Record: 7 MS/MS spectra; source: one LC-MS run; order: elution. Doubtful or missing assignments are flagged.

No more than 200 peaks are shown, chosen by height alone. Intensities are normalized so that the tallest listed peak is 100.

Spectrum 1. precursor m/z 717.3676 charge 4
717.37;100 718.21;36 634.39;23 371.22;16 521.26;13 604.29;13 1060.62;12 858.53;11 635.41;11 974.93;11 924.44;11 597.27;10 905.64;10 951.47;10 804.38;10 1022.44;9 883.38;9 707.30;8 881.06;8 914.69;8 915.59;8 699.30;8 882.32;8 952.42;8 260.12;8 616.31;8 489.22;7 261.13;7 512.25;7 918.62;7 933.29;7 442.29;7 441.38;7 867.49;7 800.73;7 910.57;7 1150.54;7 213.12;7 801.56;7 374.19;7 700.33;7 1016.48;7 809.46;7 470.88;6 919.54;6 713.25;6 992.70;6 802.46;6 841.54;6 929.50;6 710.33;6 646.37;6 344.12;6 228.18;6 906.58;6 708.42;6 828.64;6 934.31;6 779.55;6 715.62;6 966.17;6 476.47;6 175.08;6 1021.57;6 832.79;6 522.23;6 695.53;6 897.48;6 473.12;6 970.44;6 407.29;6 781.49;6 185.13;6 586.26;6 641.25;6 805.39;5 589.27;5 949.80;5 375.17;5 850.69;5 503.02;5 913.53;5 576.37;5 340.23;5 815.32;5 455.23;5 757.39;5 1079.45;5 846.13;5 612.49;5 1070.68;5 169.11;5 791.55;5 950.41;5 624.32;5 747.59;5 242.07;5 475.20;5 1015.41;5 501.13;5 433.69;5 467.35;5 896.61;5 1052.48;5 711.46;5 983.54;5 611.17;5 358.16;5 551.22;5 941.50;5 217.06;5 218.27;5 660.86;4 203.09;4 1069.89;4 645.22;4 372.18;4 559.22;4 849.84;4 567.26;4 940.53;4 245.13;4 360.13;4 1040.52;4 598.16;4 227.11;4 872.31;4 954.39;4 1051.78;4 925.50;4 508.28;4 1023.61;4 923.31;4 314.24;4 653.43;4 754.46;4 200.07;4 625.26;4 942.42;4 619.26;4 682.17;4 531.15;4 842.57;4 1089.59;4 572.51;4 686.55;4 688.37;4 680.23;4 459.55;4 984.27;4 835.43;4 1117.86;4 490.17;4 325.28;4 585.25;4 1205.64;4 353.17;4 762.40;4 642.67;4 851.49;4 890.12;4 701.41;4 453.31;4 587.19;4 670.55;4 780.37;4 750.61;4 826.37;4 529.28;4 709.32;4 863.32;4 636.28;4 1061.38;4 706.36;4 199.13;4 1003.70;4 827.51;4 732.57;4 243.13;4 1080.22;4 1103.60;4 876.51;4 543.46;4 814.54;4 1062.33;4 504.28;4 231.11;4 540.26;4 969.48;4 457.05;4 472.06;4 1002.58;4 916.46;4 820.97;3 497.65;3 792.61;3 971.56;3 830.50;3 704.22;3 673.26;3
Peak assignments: 260.12 y2, 407.29 y3, 521.26 y4, 634.39 y5, 804.38 y7, 918.62 y8, 809.46 y15^2, 1021.57 y20^2, 371.22 b3, 597.27 b5, 710.33 b6, 882.32 b8, 951.47 b9, 1022.44 b10, 512.25 b10^2, 1150.54 b11, 881.06 b17^2, 924.44 b18^2, 974.93 b19^2, 1060.62 b21^2, 616.31 y5-18, 353.17 b3-18, 707.30 b21^3 or y13-17^2, 372.18 b3 isotope, 522.23 y4 isotope, 598.16 b5 isotope, 635.41 y5 isotope, 805.39 y7 isotope, 1023.61 b10 isotope
Candidate sequences:
  KIEPELDGS[-18.0106]AQVTSHDASTNGLINFIK - possible
  KIEPELD[-18.0106]GSAQVTSHDASTNGLINFIK - unlikely
Species: Homo sapiens; Observed mass: 2865.441 Da

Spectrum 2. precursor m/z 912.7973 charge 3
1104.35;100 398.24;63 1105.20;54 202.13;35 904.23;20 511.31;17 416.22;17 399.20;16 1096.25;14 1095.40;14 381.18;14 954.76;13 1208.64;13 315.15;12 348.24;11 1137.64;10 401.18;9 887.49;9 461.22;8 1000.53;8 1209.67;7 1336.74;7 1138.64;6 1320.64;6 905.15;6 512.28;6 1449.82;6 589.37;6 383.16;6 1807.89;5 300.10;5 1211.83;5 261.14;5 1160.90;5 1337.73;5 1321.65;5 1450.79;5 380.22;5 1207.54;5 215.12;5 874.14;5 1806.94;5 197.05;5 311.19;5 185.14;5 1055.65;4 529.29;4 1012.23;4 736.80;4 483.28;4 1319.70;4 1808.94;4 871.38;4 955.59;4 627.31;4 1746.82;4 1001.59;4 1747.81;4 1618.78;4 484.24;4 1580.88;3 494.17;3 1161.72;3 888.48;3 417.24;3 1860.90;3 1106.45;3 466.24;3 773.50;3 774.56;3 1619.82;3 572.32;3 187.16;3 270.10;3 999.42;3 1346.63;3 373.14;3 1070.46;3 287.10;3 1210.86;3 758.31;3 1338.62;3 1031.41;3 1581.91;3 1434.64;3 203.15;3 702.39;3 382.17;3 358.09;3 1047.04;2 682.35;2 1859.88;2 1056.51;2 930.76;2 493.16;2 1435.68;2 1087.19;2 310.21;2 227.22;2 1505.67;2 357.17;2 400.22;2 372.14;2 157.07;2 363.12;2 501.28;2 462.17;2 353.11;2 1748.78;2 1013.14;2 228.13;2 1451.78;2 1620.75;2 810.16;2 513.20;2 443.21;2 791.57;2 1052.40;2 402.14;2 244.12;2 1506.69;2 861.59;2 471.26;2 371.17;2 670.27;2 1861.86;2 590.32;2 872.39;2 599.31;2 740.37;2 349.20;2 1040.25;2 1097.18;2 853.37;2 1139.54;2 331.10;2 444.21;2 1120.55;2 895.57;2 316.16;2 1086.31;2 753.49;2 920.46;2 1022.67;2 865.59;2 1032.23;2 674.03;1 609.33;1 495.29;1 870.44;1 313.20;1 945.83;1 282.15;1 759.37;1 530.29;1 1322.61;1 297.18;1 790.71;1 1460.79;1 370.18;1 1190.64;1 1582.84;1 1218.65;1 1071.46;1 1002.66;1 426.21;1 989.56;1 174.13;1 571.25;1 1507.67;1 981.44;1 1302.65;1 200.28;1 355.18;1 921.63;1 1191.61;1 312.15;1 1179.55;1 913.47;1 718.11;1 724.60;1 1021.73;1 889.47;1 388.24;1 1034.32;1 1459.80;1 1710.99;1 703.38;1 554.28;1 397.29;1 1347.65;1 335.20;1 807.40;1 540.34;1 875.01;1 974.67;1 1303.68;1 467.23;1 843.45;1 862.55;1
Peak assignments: 261.14 y2, 348.24 y3, 461.22 y4, 589.37 y5, 702.39 y6, 773.50 y7, 904.23 y16^2, 954.76 y17^2, 1104.35 y20^2, 202.13 b2, 315.15 b3, 416.22 b4, 529.29 b5, 572.32 y5-17, 1319.70 y12-18, 398.24 b4-18, 511.31 b5-18, 1137.64 b11-18, 287.10 a3, 417.24 b4 isotope, 462.17 y4 isotope, 530.29 b5 isotope, 590.32 y5 isotope, 703.38 y6 isotope
Candidate sequences:
  SNITIPSDTPEMLQAHIN[+0.9840]ALQISNK - possible
  SNITIPSDTPEMLQ[+0.9840]AHINALQISNK - unlikely
Species: Homo sapiens; Observed mass: 2735.370 Da

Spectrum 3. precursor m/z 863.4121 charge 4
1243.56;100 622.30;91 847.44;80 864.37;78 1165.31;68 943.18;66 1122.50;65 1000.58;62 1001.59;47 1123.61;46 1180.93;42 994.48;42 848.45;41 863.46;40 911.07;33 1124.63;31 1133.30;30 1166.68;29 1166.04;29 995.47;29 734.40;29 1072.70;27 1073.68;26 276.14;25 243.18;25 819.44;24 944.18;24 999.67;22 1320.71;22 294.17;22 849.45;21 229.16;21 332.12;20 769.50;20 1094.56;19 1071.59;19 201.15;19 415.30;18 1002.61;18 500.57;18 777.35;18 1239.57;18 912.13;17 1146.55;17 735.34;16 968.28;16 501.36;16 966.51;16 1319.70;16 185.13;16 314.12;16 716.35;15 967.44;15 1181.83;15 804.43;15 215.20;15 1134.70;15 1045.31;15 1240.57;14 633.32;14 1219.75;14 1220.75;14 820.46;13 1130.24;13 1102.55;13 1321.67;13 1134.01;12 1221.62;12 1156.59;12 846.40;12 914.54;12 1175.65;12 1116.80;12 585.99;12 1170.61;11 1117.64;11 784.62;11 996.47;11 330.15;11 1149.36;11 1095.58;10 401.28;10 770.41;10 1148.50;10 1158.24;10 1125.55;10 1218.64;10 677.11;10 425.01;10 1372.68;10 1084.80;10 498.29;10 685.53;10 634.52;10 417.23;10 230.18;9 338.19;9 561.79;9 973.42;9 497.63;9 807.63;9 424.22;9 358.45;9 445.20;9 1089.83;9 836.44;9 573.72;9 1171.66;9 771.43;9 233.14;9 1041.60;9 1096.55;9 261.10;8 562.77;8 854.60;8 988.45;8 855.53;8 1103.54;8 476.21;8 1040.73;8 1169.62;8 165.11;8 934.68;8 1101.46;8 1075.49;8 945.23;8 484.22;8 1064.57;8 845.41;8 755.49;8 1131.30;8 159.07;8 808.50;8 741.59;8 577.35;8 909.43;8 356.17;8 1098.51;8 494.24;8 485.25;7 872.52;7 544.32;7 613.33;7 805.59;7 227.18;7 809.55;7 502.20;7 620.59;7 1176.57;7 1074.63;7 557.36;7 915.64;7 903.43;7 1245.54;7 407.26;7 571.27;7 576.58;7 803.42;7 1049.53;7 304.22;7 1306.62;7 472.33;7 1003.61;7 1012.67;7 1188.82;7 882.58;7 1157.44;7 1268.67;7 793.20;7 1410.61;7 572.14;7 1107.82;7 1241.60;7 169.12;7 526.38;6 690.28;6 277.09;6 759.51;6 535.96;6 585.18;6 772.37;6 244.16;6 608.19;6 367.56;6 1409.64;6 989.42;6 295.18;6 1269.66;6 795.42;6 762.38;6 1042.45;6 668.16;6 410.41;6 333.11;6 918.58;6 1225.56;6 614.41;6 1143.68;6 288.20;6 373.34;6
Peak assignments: 294.17 y2, 494.24 y4, 608.19 y5, 872.52 y7, 973.42 y8, 1102.55 y9, 914.54 y16^2, 943.18 y17^2, 999.67 y18^2, 1116.80 y20^2, 1165.31 y21^2, 304.22 b2, 633.32 b5, 734.40 b6, 847.44 b7, 994.48 b8, 1122.50 b9, 561.79 b9^2, 1306.62 b11, 276.14 a2 or y2-18, 1239.57 y10 or b22^2, 735.34 b6 isotope, 848.45 b7 isotope, 995.47 b8 isotope, 1103.54 y9 isotope, 1123.61 b9 isotope
Candidate sequences:
  FRCPETLFQPSFIGMESAGIHETTYNSIM[+15.9949]K - confident
Observed mass: 3449.619 Da

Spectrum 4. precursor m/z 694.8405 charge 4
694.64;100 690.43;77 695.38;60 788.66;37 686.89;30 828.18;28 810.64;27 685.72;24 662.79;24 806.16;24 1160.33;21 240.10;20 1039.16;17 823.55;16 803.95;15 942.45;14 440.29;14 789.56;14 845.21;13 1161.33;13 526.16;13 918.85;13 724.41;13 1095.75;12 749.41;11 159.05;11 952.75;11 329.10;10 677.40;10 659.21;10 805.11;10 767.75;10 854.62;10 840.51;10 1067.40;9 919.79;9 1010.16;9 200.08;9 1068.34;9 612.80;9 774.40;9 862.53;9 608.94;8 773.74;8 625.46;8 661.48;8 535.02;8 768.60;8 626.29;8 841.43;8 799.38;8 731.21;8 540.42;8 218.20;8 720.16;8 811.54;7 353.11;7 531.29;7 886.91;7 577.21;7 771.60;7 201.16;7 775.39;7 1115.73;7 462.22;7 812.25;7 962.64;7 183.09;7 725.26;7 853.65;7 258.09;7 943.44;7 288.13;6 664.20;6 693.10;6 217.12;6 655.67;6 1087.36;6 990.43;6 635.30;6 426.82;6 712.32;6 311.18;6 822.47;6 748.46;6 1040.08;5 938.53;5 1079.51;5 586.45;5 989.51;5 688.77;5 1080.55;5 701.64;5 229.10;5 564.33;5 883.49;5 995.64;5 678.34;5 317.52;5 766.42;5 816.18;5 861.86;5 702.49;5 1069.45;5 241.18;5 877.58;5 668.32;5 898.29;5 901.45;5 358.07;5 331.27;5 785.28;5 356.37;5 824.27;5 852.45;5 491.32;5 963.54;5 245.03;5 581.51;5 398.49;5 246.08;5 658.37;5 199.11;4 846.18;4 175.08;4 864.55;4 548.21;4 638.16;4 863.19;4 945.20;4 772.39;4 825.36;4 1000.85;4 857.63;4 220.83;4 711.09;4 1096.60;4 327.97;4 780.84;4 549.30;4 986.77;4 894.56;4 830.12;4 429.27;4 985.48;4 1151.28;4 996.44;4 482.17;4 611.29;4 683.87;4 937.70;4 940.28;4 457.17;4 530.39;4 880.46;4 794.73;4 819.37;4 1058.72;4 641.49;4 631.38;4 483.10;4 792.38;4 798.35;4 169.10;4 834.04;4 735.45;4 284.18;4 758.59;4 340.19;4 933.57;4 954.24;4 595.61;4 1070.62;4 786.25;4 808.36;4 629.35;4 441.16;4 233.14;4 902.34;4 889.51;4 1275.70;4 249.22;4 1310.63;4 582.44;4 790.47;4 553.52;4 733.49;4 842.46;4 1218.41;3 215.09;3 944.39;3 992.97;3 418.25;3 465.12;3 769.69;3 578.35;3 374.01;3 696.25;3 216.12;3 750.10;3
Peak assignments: 218.20 y2, 462.22 y4, 577.21 y5, 724.41 y6, 852.45 y7, 535.02 y9^2, 1310.63 y11, 788.66 y13^2, 731.21 y18^3, 258.09 b2, 329.10 b3, 457.17 b4, 901.45 b8, 200.08 y2-18, 240.10 b2-18, 440.29 b4-17, 690.43 precursor-18^4, 159.05 imm W, 441.16 b4-17 isotope, 578.35 y5 isotope, 725.26 y6 isotope
Candidate sequences:
  EKAQELSDWIHQ[+0.9840]LESEKFDLMAK - likely
  EKAQELSDWIHQLESEKFDLMAK with an M+1 precursor - unlikely
Species: Homo sapiens; Observed mass: 2775.333 Da

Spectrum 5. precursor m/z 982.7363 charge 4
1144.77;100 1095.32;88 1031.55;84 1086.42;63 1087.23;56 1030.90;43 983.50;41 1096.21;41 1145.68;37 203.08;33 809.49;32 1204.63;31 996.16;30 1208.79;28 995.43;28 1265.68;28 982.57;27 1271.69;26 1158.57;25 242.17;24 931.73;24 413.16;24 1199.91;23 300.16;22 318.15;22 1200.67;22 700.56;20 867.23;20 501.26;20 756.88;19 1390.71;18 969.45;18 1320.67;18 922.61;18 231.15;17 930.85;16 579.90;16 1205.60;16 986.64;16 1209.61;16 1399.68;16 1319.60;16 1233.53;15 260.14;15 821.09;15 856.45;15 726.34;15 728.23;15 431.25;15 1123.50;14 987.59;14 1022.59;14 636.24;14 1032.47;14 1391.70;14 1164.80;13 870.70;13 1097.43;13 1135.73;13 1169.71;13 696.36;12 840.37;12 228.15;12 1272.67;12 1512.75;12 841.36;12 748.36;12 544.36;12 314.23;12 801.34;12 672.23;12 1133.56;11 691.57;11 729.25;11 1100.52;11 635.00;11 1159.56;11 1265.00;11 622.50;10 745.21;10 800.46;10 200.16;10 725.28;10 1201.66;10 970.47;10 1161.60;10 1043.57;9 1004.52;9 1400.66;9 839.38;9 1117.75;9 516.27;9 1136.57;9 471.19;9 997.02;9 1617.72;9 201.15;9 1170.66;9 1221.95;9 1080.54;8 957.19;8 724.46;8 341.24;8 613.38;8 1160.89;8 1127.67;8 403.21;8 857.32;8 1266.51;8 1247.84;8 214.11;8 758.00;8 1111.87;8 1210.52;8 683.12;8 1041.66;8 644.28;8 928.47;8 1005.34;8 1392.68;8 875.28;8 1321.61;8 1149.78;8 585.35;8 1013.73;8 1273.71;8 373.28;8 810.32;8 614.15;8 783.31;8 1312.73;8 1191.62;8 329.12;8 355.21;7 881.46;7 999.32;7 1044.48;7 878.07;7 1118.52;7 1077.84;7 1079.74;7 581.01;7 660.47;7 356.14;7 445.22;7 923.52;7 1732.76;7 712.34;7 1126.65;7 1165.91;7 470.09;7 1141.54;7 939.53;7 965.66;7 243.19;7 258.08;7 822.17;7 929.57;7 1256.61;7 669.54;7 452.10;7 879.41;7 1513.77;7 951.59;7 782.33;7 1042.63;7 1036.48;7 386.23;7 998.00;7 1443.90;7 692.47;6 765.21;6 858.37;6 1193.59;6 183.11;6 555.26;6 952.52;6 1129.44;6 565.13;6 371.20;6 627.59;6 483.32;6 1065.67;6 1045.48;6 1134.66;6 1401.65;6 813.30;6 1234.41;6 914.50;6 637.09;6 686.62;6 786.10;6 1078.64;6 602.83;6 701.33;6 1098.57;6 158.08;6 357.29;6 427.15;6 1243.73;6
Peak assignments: 260.14 y2, 373.28 y3, 501.26 y4, 1004.52 y8, 1133.56 y9, 1204.63 y10, 1319.60 y11, 1390.71 y12, 1617.72 y14, 809.49 y14^2, 1732.76 y15, 995.43 y17^2, 1030.90 y18^2, 1095.32 y19^2, 1144.77 y20^2, 1208.79 y21^2, 1086.42 y28^3, 231.15 b2, 318.15 b3, 431.25 b4, 544.36 b5, 801.34 b7, 1043.57 b9, 1158.57 b10, 579.90 b10^2, 1271.69 b11, 1399.68 b12, 700.56 b12^2, 1512.75 b13, 756.88 b13^2, 821.09 b14^2, 870.70 b15^2, 483.32 y4-18, 300.16 b3-18, 413.16 b4-18, 1141.54 b10-17, 203.08 a2, 1044.48 b9 isotope, 1134.66 y9 isotope, 1159.56 b10 isotope, 1205.60 y10 isotope, 1272.67 b11 isotope, 1391.70 y12 isotope, 1400.66 b12 isotope, 1513.77 b13 isotope
Candidate sequences:
  MVSLLQEKNDLQLQVQAEQDNLADAEERCDQLIK - confident
Species: Homo sapiens; Observed mass: 3926.916 Da

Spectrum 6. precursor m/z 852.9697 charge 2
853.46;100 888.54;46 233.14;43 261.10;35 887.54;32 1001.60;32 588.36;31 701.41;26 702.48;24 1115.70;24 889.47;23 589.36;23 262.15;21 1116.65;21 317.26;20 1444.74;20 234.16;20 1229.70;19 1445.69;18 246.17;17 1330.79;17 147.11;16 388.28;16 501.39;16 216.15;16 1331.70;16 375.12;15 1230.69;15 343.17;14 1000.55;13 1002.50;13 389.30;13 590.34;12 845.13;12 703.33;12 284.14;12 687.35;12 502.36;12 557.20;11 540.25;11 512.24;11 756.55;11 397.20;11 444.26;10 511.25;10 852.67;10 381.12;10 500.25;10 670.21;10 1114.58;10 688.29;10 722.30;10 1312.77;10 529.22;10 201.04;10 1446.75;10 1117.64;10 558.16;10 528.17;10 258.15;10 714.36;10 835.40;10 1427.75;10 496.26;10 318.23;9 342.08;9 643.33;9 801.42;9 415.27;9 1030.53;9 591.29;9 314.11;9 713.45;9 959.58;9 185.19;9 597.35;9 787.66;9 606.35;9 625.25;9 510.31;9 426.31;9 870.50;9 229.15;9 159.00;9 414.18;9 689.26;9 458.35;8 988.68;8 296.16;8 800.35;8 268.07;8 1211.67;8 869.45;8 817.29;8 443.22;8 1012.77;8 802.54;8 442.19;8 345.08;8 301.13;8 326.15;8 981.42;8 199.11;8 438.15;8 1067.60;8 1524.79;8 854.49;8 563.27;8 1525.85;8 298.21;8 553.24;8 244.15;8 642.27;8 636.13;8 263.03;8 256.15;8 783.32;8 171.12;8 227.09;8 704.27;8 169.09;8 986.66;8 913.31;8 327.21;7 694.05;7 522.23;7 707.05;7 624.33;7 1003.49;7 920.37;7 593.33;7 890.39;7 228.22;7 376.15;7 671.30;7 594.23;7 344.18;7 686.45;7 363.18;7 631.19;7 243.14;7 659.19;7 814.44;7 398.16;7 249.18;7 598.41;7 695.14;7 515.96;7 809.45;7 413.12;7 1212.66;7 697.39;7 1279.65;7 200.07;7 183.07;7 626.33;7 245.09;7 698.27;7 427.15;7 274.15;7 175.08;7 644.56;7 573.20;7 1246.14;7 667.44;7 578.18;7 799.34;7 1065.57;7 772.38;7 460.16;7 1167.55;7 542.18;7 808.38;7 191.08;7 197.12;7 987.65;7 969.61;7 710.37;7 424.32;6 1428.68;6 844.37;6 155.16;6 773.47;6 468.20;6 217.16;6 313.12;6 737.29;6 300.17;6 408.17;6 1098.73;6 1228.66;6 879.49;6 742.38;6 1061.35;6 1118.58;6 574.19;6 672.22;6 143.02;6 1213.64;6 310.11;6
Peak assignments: 147.11 y1, 246.17 y2, 317.26 y3, 388.28 y4, 501.39 y5, 588.36 y6, 701.41 y7, 887.54 y8, 1000.55 y9, 1114.58 y10, 1229.70 y11, 1330.79 y12, 1444.74 y13, 261.10 b2, 375.12 b3, 591.29 b5, 229.15 y2-17, 300.17 y3-17, 243.14 b2-18, 687.35 b6-18, 800.35 b7-18, 801.42 b7-17, 233.14 a2, 563.27 a5, 159.00 imm W, 1230.69 y11 isotope, 1331.70 y12 isotope, 1445.69 y13 isotope
Candidate sequences:
  IFNTN[+0.9840]NLWISLAAVK - likely
  IFNTNN[+0.9840]LWISLAAVK - unlikely
Species: Homo sapiens; Observed mass: 1703.925 Da

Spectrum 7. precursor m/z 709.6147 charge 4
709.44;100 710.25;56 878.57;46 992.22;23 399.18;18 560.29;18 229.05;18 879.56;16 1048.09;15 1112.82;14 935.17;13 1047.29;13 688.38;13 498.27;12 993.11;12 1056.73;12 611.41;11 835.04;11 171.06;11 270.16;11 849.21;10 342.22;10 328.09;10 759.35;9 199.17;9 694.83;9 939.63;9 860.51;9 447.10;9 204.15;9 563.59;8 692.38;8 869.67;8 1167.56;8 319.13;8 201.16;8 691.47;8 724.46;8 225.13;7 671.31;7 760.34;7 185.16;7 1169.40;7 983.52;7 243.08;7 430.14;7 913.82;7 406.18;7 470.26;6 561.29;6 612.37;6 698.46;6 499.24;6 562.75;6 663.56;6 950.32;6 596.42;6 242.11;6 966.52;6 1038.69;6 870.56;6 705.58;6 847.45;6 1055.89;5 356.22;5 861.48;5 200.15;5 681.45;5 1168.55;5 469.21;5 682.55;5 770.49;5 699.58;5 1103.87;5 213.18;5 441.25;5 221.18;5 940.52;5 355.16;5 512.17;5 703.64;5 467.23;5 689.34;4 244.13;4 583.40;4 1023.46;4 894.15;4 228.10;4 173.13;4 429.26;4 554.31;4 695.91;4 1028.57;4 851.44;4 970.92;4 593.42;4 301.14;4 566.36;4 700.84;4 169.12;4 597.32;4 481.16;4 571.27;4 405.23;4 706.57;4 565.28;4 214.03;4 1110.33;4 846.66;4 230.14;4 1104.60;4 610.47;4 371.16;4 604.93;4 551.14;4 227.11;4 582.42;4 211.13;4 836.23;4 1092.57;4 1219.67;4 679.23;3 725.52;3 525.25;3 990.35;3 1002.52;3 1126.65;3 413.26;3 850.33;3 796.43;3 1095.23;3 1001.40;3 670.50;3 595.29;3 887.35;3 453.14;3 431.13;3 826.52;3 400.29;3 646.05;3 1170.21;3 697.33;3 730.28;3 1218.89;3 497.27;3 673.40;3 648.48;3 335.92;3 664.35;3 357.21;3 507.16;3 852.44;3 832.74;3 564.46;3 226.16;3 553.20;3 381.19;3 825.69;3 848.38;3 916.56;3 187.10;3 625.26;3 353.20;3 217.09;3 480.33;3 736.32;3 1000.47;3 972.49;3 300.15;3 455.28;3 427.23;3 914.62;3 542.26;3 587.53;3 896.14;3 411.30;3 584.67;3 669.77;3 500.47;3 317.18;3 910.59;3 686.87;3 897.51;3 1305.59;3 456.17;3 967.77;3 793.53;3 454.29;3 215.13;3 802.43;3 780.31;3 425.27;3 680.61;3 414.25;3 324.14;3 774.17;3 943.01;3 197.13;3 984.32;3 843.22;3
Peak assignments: 204.15 y2, 319.13 y3, 447.10 y4, 560.29 y5, 688.38 y6, 759.35 y7, 860.51 y8, 1023.46 y9, 1167.56 y11, 878.57 y16^2, 935.17 y17^2, 992.22 y18^2, 1055.89 y19^2, 1112.82 y20^2, 171.06 b2, 270.16 b3, 399.18 b4, 498.27 b5, 611.41 b6, 724.46 b7, 966.52 b9, 1038.69 b19^2, 187.10 y2-17, 301.14 y3-18, 430.14 y4-17, 542.26 y5-18, 671.31 y6-17, 381.19 b4-18, 400.29 b4 isotope, 561.29 y5 isotope, 689.34 y6 isotope, 725.52 b7 isotope, 861.48 y8 isotope, 1168.55 y11 isotope
Candidate sequences:
  GLVEVIIQNLSEEDKGSYTAQLQDGK with an M+1 precursor - probable
  GLVEVIIQN[+0.9840]LSEEDKGSYTAQLQDGK - unlikely
Species: Homo sapiens; Observed mass: 2834.430 Da (M+1 peak)

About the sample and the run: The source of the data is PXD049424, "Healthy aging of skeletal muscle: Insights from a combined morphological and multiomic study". Species sampled: Homo sapiens. Experimental condition: material: skeletal muscle biopsy; clinical group: healthy (no neuromuscular disorder); extract: whole tissue protein lysate, tryptic digest. The enzyme used for digestion was trypsin. Measured on Orbitrap Fusion Lumos (HCD). Fragments were measured at unit resolution, so match them within 0.5 m/z.